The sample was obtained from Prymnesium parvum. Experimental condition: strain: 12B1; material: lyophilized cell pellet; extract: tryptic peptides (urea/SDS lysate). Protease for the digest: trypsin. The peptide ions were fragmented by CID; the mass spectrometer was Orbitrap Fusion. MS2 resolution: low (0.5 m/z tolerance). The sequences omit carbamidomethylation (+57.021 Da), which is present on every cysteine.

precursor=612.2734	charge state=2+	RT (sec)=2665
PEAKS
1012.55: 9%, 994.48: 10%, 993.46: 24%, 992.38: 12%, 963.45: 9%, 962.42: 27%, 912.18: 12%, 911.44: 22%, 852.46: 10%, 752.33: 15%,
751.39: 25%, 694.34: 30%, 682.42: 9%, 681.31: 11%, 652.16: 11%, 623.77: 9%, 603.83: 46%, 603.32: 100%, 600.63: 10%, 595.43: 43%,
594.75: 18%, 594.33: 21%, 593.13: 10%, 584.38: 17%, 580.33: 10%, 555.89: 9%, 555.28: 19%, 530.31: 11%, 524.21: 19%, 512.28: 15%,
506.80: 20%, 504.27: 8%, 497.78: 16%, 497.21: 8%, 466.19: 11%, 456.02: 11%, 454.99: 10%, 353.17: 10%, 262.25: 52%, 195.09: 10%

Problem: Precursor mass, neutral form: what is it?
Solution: 1222.532 Da = 2 × (m/z − 1.00728).

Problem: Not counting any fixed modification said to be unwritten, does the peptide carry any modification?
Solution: No, none to report.

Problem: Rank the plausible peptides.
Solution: NPTCVQFDSR
Confidence: almost certain, 99%

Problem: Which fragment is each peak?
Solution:
b2-17	195.09
y2	262.25
y8^2+	506.80
y4	524.21
b5-17 or y9^2+	555.28
prec-18^2+	603.32
y6	751.39
y6 isotope	752.33
y7	911.44
b8	962.42
b8 isotope	963.45
y8	1012.55

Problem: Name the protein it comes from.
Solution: Dynein-1, subspecies f (AB1Y20_002408, A0AB34JBM8), residues 1266 to 1275.

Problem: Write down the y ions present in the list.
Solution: y2, y4, y6, y7 and y8.

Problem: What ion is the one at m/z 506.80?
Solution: Ion: y8^2+. m/z: 506.80. Corresponds to the last 8 residues (TCVQFDSR), charge 2+.